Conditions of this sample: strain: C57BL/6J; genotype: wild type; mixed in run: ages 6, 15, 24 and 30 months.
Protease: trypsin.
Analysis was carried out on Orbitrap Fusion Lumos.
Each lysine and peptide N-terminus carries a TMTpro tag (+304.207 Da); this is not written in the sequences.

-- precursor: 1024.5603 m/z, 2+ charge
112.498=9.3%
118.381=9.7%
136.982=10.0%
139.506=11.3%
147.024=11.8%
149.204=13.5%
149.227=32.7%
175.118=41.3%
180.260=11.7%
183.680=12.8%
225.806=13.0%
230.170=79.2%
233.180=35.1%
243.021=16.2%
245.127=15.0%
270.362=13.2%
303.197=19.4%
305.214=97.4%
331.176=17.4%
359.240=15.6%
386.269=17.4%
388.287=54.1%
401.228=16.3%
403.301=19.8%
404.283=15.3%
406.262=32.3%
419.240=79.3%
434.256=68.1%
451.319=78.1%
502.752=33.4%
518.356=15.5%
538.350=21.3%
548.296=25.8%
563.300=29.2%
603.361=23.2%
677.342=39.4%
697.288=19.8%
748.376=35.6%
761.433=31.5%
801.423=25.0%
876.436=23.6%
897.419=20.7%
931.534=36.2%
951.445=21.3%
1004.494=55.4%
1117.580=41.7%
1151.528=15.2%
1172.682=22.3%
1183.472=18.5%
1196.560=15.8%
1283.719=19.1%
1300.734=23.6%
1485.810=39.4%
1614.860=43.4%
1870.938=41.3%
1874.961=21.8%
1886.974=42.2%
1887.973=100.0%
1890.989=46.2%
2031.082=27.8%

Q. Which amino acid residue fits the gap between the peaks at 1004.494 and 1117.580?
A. The residue mass of leucine or isoleucine (L/I) is 113.084, which matches the gap of 113.086.

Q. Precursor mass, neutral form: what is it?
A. 2047.106 Da, which is the difference m/z − 1.00728 multiplied by 2.

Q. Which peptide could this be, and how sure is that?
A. EENAQQILNTAIPFR, probability 99%

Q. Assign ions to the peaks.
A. 175.118 [y1], 305.214 [tag ion], 401.228 [y3-H2O], 406.262 [a1], 419.240 [y3], 434.256 [b1], 563.300 [b2], 603.361 [y5], 677.342 [b3], 748.376 [b4], 801.423 [y7-NH3], 876.436 [b5], 931.534 [y8], 1004.494 [b6], 1117.580 [b7], 1172.682 [y10], 1283.719 [y11-NH3], 1300.734 [y11], 1485.810 [y13], 1614.860 [y14]

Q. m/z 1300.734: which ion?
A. The ion y11 gives the peak at m/z 1300.734; it corresponds to the last 11 residues (QQILNTAIPFR), charge 1+.

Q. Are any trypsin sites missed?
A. Missed sites: 0.

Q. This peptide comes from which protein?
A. FK506-binding protein-like (Fkbpl, O35450), residues 21 to 35.

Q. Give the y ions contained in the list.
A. y1, y3, y5, y8, y10, y11, y13 and y14.